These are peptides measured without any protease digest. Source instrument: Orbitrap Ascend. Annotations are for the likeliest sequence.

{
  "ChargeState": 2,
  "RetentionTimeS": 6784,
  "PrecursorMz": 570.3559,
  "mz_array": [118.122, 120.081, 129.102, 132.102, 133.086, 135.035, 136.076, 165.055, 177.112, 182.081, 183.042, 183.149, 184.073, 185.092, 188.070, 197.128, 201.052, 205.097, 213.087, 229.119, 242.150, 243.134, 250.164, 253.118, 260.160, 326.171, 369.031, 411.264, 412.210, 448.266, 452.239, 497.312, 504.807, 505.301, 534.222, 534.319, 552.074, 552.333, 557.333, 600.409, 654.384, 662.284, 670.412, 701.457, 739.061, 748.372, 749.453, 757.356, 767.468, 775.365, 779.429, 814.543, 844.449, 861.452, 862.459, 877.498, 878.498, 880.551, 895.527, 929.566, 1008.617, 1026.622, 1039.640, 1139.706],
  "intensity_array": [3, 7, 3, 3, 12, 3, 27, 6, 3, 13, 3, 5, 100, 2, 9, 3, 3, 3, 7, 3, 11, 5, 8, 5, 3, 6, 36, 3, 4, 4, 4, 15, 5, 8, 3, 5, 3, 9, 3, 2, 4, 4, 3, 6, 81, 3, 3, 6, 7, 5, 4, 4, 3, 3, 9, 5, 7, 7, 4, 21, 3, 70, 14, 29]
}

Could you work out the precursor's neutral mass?
Take the m/z, subtract 1.00728, multiply what remains by 2, and you get 1138.697 Da.

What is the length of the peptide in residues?
10 residues in total.

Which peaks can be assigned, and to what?
132.10: y(1) +L; 260.16: y(2) +Q; 600.41: y(5) +KVI; 701.46: y(6) +T; 814.54: y(7) +L; 929.57: y(8) +D; 1026.62: y(9) +P; 326.17: b(3) +LPD; 767.47: b(7); 880.55: b(8) +I; 1008.62: b(9) +Q; 504.81: b(9)^2; 242.15: y(2)-H2O; 243.13: y(2)-NH3; 505.30: y(9)-NH3^2; 749.45: b(7)-H2O; 183.15: a(2); 1139.71: precursor; 654.38: PDLTKV internal

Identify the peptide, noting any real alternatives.
LPDLTKVIQL (confident, 99%)

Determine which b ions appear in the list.
b3, b7, b8 and b9.